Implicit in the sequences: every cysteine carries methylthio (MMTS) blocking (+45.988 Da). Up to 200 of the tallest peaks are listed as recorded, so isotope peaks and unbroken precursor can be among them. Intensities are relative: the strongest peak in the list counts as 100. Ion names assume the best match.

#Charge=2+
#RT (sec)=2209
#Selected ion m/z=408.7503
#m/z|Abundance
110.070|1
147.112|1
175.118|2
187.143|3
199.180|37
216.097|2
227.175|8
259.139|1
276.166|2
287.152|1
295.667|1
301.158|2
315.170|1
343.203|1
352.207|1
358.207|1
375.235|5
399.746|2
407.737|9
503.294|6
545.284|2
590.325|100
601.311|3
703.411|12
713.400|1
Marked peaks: 175.118 is y1, 199.180 is a2, 216.097 is int(SQ), 227.175 is b2, 259.139 is y2-NH3, 276.166 is y2, 287.152 is y5-NH3 2+, 295.667 is y5 2+, 343.203 is y6-H2O 2+, 352.207 is y6 2+, 358.207 is y3-NH3, 375.235 is y3, 399.746 is p-H2O 2+, 503.294 is y4, 590.325 is y5, 703.411 is y6
Rank 1: LISQVTR 99%
Modified residues: none
Formula: C35H65N11O11
Mass error: -0.6 ppm
Explained intensity: 90%
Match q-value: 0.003
Measured neutral mass: 815.486 Da
Termini: one end was not made by the enzyme

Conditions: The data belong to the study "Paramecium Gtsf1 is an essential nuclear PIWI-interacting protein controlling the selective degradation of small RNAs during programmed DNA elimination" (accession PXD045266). Sampled organism(s): Paramecium triaurelia. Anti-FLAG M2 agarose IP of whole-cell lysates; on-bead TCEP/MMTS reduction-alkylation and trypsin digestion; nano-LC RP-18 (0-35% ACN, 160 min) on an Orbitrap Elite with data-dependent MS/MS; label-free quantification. The sample was digested using trypsin. Acquisition was done on LTQ Orbitrap Elite.